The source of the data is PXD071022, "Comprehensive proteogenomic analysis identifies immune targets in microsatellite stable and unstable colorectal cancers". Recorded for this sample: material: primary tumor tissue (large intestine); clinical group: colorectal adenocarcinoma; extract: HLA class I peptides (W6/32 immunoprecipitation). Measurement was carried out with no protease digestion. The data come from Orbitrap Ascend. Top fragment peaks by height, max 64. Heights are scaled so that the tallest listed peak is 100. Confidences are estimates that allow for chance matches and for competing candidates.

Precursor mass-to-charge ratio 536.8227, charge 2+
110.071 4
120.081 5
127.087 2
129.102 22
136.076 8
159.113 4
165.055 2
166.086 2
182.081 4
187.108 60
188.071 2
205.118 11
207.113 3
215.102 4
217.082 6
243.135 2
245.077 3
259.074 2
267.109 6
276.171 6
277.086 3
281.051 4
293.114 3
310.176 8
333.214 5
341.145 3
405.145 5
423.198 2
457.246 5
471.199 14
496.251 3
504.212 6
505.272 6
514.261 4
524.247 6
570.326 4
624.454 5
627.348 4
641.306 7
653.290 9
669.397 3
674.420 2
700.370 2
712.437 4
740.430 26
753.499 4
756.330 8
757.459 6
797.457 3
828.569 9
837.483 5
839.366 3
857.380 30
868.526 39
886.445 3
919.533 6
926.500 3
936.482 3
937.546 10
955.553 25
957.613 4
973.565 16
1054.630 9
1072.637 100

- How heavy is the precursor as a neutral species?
  Subtract 1.00728 from the m/z and multiply the result by 2: 1071.631 Da.

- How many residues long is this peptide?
  9 residues in total.

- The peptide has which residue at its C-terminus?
  V (valine).

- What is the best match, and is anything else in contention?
  1) DEIRLLKSV, 0.99

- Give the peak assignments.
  {"precursor": 1072.64, "y2-H2O": 187.11, "b7": 868.53, "b6": 740.43, "b8": 955.55, "y2": 205.12, "b8-H2O": 937.55, "y7": 828.57, "a2": 217.08, "y3": 333.21, "a6": 712.44, "b4": 514.26, "b5": 627.35, "y8": 957.61, "b2": 245.08, "b4-H2O": 496.25}
Probable second peptide in the scan: M[Oxidation]EQVIFKY/2 at m/z 537.27, with y1 182.08, b2 277.09, y2 310.18, b3 405.15, y3 457.25, b4 504.21, y4 570.33, y5 669.40, y6 797.46, y7 926.50